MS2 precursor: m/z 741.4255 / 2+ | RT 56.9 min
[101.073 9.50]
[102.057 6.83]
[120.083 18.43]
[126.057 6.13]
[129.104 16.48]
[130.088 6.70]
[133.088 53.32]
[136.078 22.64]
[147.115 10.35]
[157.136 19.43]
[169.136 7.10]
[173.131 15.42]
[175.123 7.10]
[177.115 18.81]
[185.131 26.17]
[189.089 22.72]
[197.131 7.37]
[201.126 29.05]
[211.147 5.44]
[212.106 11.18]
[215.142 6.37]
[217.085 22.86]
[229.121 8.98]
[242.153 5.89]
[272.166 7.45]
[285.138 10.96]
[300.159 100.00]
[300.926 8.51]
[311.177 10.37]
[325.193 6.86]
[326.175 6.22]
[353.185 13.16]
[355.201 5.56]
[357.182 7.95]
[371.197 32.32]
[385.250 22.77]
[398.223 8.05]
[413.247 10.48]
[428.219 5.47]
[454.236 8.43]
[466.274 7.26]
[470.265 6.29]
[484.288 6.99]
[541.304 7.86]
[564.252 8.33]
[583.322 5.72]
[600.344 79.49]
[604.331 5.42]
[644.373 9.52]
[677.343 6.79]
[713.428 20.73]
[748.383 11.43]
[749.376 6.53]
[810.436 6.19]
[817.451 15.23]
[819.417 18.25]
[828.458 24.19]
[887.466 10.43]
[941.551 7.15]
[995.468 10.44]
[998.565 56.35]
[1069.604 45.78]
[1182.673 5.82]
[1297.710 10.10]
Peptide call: IADIAGLDIPNLEK (almost certain, 99%)
Formula: C66H112N16O22 | Monoisotopic mass: 1480.8137 Da | Error: +15.3 ppm | Matched intensity: 61% | Bond coverage: 9 of 13 | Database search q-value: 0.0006 | From protein: Phosphopentomutase (deoB, A0A4R9CID2) | Protein positions: 35-48 | Species: Carnobacterium divergens | Specificity: one end was not made by the enzyme | Residues the ladder does not order: I1-A2, P10-E13
Ions assigned:
[101.073 9.50] (none)
[102.057 6.83] (imm E)
[120.083 18.43] (none)
[126.057 6.13] (none)
[129.104 16.48] (y1-H2O)
[130.088 6.70] (y1-NH3)
[133.088 53.32] (none)
[136.078 22.64] (none)
[147.115 10.35] (y1)
[157.136 19.43] (a2)
[169.136 7.10] (none)
[173.131 15.42] (none)
[175.123 7.10] (none)
[177.115 18.81] (none)
[185.131 26.17] (b2)
[189.089 22.72] (none)
[197.131 7.37] (none)
[201.126 29.05] (internal-DI-CO)
[211.147 5.44] (internal-IP)
[212.106 11.18] (internal-PN)
[215.142 6.37] (none)
[217.085 22.86] (none)
[229.121 8.98] (internal-DI)
[242.153 5.89] (internal-IAG)
[272.166 7.45] (a3)
[285.138 10.96] (none)
[300.159 100.00] (b3)
[300.926 8.51] (none)
[311.177 10.37] (none)
[325.193 6.86] (internal-IPN)
[326.175 6.22] (internal-DIP)
[353.185 13.16] (none)
[355.201 5.56] (none)
[357.182 7.95] (internal-NLE)
[371.197 32.32] (internal-ADIA)
[385.250 22.77] (a4)
[398.223 8.05] (none)
[413.247 10.48] (b4)
[428.219 5.47] (none)
[454.236 8.43] (internal-PNLE)
[466.274 7.26] (b5-H2O)
[470.265 6.29] (none)
[484.288 6.99] (b5)
[541.304 7.86] (b6)
[564.252 8.33] (none)
[583.322 5.72] (y5-NH3)
[600.344 79.49] (y5)
[604.331 5.42] (none)
[644.373 9.52] (none)
[677.343 6.79] (none)
[713.428 20.73] (y6)
[748.383 11.43] (none)
[749.376 6.53] (none)
[810.436 6.19] (none)
[817.451 15.23] (none)
[819.417 18.25] (none)
[828.458 24.19] (y7)
[887.466 10.43] (none)
[941.551 7.15] (y8)
[995.468 10.44] (none)
[998.565 56.35] (y9)
[1069.604 45.78] (y10)
[1182.673 5.82] (none)
[1297.710 10.10] (y12)

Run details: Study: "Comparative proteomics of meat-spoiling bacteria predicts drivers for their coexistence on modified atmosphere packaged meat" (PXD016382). Sample conditions: material: bacterial cells; medium: meat simulation medium; time: exponential growth phase. Digestion of the proteins employed trypsin. Fragment spectra were generated by HCD and measured on Q Exactive HF-X.